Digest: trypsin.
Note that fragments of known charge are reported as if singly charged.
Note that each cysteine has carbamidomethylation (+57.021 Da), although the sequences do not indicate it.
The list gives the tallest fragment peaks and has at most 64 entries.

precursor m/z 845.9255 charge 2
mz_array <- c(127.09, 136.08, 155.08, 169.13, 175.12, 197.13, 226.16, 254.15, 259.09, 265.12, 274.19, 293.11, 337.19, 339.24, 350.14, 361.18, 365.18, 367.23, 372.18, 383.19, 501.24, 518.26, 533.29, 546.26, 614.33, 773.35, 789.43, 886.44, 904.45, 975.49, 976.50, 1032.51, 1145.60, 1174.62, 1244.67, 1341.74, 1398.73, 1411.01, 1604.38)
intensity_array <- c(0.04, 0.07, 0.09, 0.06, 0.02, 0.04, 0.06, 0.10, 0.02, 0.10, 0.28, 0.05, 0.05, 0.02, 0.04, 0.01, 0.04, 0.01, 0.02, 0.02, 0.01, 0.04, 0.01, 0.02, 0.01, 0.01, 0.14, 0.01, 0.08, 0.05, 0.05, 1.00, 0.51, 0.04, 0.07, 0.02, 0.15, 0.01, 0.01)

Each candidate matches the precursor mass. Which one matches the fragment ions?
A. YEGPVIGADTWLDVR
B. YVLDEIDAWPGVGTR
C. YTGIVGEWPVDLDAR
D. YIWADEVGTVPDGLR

A fits best.

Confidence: 0.99
Ion assignments: 1032.51 is y9 | 1145.60 is y10 | 274.19 is y2 | 1398.73 is y13 | 789.43 is y6 | 254.15 is int(GPV) | 265.12 is a2 | 155.08 is int(GP) | 904.45 is y7 | 1244.67 is y11 | 136.08 is immonium Y | 169.13 is int(PV-CO) | 976.50 is y8 M+1 | 975.49 is y8 | 293.11 is b2 | 197.13 is int(PV) | 518.26 is a5 | 127.09 is int(GP-CO) | 350.14 is b3 | 383.19 is int(EGPV) | 175.12 is y1 | 546.26 is b5 | 614.33 is y11-NH3 2+ | 886.44 is y7-H2O